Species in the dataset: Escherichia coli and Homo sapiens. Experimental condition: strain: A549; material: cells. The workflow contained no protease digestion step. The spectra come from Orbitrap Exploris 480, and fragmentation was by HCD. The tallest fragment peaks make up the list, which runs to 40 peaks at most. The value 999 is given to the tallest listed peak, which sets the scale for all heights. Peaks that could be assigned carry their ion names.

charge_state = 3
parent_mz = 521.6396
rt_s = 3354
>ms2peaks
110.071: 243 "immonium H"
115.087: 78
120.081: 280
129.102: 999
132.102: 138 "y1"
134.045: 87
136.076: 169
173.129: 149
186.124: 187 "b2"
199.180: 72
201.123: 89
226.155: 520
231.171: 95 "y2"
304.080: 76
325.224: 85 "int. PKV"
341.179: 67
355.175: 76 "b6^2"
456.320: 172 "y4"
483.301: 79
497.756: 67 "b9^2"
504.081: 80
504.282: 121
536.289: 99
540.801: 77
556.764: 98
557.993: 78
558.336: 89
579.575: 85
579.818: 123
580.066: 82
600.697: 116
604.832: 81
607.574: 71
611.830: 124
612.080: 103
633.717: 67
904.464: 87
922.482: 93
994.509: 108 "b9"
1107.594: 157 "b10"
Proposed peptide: GKEWAHATIIPKVL
Confidence: 90%
Modified residues: none; Monoisotopic mass: 1561.8980 Da; Cleavages seen: 6 of 13; Residues whose order the peaks leave open: G1-K2, E3-H6, A7-I9, P11-K12